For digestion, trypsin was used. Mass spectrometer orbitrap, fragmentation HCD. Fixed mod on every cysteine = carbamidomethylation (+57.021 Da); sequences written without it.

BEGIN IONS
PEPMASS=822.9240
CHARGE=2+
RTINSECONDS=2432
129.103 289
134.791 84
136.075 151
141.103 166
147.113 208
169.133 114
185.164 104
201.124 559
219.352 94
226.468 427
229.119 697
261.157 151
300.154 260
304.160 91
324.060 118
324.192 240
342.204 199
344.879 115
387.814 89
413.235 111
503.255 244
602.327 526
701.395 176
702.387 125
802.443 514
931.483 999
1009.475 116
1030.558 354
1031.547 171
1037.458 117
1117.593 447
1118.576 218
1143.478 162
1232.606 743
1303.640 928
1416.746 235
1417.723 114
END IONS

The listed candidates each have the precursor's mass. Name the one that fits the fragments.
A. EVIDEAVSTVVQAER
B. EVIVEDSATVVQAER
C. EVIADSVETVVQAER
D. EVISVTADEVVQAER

Best fit: C
Matched b and y ion counts: 9 for A, 9 for B, 14 for C and 8 for D.

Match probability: 99%
Labelled peaks:
304.160 y2
503.255 y4
602.327 y5
701.395 y6
802.443 y7
931.483 y8
1030.558 y9
1117.593 y10
1232.606 y11
1303.640 y12
1416.746 y13
229.119 b2
342.204 b3
413.235 b4
324.192 b3-H2O
201.124 a2
300.154 int(IAD)